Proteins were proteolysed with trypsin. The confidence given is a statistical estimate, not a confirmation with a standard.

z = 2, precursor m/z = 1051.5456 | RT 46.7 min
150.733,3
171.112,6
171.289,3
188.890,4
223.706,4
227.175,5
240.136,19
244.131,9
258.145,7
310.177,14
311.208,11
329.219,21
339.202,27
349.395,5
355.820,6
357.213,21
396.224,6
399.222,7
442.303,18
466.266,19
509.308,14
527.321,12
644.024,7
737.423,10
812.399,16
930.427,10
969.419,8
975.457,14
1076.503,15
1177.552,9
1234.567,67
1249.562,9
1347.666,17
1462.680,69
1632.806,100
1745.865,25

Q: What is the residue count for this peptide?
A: Length: 20 residues.

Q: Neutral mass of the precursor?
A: Multiplying (m/z − 1.00728) by 2 gives a neutral mass of 2101.077 Da.

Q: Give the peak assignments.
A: y2 310.177, y4 466.266, y7 812.399, y8 975.457, y9 1076.503, y10 1177.552, y11 1234.567, y12 1347.666, y13 1462.680, y15 1632.806, y16 1745.865, b2 171.112, b3 258.145, b4 357.213, b6 527.321, b3-H2O 240.136, b4-H2O 339.202, b6-H2O 509.308, b8-H2O 737.423, a4 329.219, int(GSV) 244.131, int(IGID) 399.222

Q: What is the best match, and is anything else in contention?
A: LGSVIGIDLGTTYSC(+57.02)VGVYK [0.99]

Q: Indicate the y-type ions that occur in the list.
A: y2, y4, y7, y8, y9, y10, y11, y12, y13, y15 and y16.

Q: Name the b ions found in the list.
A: b2, b3, b4 and b6.